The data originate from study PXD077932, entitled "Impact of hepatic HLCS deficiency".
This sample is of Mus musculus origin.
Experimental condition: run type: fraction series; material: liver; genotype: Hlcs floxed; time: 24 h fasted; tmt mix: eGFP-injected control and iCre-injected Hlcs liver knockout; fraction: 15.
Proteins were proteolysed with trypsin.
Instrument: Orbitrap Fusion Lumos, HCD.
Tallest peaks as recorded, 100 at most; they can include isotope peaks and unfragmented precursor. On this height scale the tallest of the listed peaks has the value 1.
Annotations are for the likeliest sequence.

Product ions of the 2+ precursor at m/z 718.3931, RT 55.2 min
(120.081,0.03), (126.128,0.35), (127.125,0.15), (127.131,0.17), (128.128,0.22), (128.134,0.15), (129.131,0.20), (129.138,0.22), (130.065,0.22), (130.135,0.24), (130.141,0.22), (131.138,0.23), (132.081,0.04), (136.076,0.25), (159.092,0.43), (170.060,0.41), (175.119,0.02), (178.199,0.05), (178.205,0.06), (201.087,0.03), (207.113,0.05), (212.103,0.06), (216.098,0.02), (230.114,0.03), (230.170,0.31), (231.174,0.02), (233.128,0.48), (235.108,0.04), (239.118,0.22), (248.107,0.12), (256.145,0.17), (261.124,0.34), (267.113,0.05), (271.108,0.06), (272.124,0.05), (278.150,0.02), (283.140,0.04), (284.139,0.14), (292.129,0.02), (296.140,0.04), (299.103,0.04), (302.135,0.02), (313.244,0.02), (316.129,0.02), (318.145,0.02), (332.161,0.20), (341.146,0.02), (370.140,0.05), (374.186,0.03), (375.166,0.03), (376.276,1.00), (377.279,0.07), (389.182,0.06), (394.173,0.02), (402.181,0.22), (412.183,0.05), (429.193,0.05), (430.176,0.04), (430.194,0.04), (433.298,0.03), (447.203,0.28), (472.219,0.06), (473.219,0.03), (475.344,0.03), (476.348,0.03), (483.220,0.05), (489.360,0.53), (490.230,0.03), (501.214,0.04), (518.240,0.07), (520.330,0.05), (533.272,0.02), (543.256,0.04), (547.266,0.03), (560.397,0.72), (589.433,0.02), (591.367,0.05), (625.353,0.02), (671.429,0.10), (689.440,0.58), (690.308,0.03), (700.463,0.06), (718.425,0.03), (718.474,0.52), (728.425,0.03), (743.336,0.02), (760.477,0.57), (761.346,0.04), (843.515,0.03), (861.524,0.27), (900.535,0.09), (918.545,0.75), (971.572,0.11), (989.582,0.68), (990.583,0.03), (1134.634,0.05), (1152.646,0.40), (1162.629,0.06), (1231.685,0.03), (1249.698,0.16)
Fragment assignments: 376.276 y1 +K(tmt) | 489.360 y2 +I | 560.397 y3 +A | 689.440 y4 +E | 760.477 y5 +A | 861.524 y6 +T | 918.545 y7 +G | 989.582 y8 +A | 1152.646 y9 +Y | 1249.698 y10 +P | 625.353 y10(2+) | 284.139 b2 +WP | 447.203 b3 +Y | 518.240 b4 +A | 671.429 y4-H2O | 843.515 y6-H2O | 900.535 y7-H2O | 971.572 y8-H2O | 1134.634 y9-H2O | 1231.685 y10-H2O | 429.193 b3-H2O | 256.145 a2 | 201.087 int. AE | 207.113 int. YA-CO | 212.103 int. AGT-H2O | 230.114 int. AGT | 233.128 int. PY-CO | 235.108 int. YA | 261.124 int. PY | 272.124 int. AEA | 292.129 int. YAG | 302.135 int. TAE | 332.161 int. PYA | 389.182 int. PYAG | 490.230 int. PYAGT | 136.076 imm(Y) | 159.092 imm(W) | 230.170 tag ion | 126.128 reporter ion | 127.125 reporter ion | 127.131 reporter ion | 128.128 reporter ion | 128.134 reporter ion | 129.131 reporter ion | 129.138 reporter ion | 130.135 reporter ion | 130.141 reporter ion | 131.138 reporter ion | 231.174 tag ion 13C | 377.279 y1 13C | 990.583 y8 13C
Interpretation: WPYAGTAEAIK(tmt)
P(correct): 99%
Modified residues: a TMT 6/10/11-plex tag on K11
Chemical formula: C65[13C]4H103N14[15N]O18
Monoisotopic mass: 1434.7710 Da
Share of listed intensity explained: 78%
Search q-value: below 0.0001
Precursor neutral mass: 1434.772 Da
Residues the ladder does not order: none